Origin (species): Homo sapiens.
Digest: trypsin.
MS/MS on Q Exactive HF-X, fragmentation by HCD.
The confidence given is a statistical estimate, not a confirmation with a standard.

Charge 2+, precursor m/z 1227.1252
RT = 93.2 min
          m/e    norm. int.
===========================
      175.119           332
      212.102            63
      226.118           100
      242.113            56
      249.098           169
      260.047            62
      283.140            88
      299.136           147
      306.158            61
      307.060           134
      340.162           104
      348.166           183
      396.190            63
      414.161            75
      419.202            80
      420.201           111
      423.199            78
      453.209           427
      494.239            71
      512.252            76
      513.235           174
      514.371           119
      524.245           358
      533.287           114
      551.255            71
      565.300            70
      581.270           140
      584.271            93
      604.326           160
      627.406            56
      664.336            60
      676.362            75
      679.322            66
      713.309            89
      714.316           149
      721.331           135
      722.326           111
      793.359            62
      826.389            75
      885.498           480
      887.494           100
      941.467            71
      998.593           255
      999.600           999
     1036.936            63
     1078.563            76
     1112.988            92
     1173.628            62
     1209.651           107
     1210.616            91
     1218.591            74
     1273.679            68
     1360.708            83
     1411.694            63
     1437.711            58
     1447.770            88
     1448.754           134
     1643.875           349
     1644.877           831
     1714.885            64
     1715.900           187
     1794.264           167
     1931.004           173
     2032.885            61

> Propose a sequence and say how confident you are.
[Acetyl]-AAGGPGAGSAAPVSSTSSLPLAALNMR 0.99

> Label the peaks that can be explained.
y1 175.12 | y2 306.16 | y3 420.20 | y4 533.29 | y5 604.33 | y8 885.50 | y9 998.59 | y12 1273.68 | y13 1360.71 | y14 1447.77 | y16 1643.88 | y17 1714.89 | b3 242.11 | b4 299.14 | b5 396.19 | b6 453.21 | b7 524.25 | b8 581.27 | b10-H2O 721.33 | parent-NH3(2+) 1218.59 | internal GGP 212.10 | internal PGA 226.12 | internal AGGP 283.14

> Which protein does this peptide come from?
Myeloid differentiation primary response protein MyD88 (MYD88, Q99836), residues 2 to 28.